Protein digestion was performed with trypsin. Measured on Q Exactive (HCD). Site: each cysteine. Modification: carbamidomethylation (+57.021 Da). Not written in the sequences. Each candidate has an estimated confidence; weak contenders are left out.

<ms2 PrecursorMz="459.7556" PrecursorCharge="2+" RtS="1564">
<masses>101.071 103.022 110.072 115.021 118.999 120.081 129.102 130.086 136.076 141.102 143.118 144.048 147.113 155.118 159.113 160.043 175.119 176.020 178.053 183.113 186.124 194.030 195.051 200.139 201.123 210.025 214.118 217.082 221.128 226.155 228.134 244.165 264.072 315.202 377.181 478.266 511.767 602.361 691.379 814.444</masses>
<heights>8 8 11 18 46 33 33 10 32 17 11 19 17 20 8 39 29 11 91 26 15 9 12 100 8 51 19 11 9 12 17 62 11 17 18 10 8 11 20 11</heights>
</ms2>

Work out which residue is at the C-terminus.
Lysine, i.e. K.

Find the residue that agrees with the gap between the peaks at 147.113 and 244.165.
The two peaks differ by 97.052; this matches proline (P), residue mass 97.053.

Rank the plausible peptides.
NINVYAPK
Est. probability: 0.99
Next best: none

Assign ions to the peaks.
129.102 is y1-H2O; 130.086 is y1-NH3; 136.076 is Imm-Y; 147.113 is y1; 200.139 is a2; 226.155 is y2-H2O; 228.134 is b2; 244.165 is y2; 315.202 is y3; 377.181 is int. NVY; 478.266 is y4; 691.379 is y6